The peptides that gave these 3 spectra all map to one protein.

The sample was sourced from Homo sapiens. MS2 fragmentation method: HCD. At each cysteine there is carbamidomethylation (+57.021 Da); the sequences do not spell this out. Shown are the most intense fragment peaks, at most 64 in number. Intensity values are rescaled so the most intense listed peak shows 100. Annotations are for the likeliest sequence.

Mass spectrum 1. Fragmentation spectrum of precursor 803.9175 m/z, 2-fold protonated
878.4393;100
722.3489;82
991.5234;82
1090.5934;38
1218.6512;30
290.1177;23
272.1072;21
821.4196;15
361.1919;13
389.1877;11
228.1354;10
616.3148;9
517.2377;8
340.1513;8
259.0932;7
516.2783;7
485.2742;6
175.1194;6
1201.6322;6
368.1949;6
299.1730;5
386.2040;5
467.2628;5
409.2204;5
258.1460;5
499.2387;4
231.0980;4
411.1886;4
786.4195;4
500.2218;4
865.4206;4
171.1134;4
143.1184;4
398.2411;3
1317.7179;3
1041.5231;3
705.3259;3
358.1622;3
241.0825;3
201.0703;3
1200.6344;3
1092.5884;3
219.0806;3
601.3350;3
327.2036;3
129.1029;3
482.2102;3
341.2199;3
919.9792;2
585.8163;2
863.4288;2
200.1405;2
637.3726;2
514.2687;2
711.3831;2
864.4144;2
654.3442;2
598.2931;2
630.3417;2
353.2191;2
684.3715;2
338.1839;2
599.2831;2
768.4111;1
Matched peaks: y(1) +R 175.1194, y(2) +Y 338.1839, y(3) +A 409.2204, y(6) +PSE 722.3489, y(7) +V 821.4196, y(8) +G 878.4393, y(9) +L 991.5234, y(10) +V 1090.5934, y(11) +Q 1218.6512, y(12) +V 1317.7179, b(2) +MS 219.0806, b(3) +A 290.1177, b(4) +V 389.1877, b(6) +QV 616.3148, b(8) +LG 786.4195, y(6)-NH3 705.3259, y(11)-H2O 1200.6344, y(11)-NH3 1201.6322, b(2)-H2O 201.0703, b(3)-H2O 272.1072, b(5)-H2O 499.2387, b(5)-NH3 500.2218, b(6)-NH3 599.2831, b(7)-H2O 711.3831, b(8)-H2O 768.4111, a(4) 361.1919, internal-AV-CO 143.1184, internal-AV 171.1134, internal-VQ-CO 200.1405, internal-VQ 228.1354, internal-SAV 258.1460, internal-AVQ 299.1730, internal-VQV 327.2036, internal-QVL 341.2199, internal-SAVQ 386.2040, internal-AVQV 398.2411
Candidate: MSAVQVLGVPSEAYR
Confidence: very high, 99%
Lower-ranked matches: none found

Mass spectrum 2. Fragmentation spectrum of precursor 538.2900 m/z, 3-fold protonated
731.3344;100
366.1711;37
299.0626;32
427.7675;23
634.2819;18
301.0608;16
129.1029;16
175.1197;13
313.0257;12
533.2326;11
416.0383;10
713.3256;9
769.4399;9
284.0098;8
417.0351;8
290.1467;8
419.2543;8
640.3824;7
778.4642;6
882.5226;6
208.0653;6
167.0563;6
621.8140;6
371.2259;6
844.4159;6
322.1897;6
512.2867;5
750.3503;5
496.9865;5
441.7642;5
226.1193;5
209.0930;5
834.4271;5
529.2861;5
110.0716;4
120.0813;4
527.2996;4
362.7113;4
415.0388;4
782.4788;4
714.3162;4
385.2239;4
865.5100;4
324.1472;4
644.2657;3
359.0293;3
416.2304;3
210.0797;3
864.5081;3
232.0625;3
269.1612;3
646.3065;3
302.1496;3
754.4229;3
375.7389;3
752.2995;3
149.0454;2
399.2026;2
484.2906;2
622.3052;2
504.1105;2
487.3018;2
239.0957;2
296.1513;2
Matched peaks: y(1) +R 175.1197, y(2) +D 290.1467, y(4) +NE 533.2326, y(5) +T 634.2819, y(6) +P 731.3344, y(6) 2+ 366.1711, y(7) +L 844.4159, y(11) 2+ 621.8140, b(7) 769.4399, b(7) 2+ 385.2239, b(8) +L 882.5226, b(8) 2+ 441.7642, y(6)-H2O 713.3256, b(2)-NH3 226.1193, b(8)-H2O 864.5081, internal-PGF 302.1496, internal-PPGF 399.2026, internal-PPGFL 512.2867, Imm-F 120.0813
Candidate: NKKPPGFLPTNEDR
Confidence: very high, 99%
Lower-ranked matches: none found

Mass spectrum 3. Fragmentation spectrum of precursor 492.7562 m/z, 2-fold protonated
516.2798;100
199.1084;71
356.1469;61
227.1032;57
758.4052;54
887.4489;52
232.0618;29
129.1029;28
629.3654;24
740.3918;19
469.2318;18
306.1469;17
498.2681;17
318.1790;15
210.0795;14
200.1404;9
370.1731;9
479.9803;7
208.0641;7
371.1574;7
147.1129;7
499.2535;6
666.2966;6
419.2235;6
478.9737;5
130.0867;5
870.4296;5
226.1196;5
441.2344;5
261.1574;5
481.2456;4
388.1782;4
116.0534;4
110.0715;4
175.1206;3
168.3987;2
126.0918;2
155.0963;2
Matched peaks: y(1) +K 147.1129, y(2) +N 261.1574, y(3) +G 318.1790, y(4) +T 419.2235, y(5) +P 516.2798, y(6) +L 629.3654, y(7) +E 758.4052, y(8) +E 887.4489, b(2) +PE 227.1032, b(3) +E 356.1469, b(4) +L 469.2318, y(1)-H2O 129.1029, y(1)-NH3 130.0867, y(5)-H2O 498.2681, y(5)-NH3 499.2535, y(7)-H2O 740.3918, y(8)-NH3 870.4296, a(2) 199.1084, a(4) 441.2344, internal-PTGN 370.1731
Candidate: PEELPTGNK
Confidence: very high, 99%
Lower-ranked matches: none found

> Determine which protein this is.
Sodium/iodide cotransporter (SLC5A5, Q92911).

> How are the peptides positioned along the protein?
MSAVQVLGVPSEAYR (68-82), PEELPTGNK (591-599), NKKPPGFLPTNEDR (598-611).

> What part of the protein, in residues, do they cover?
The peptides include 36 of the 643 residues of the protein (6%).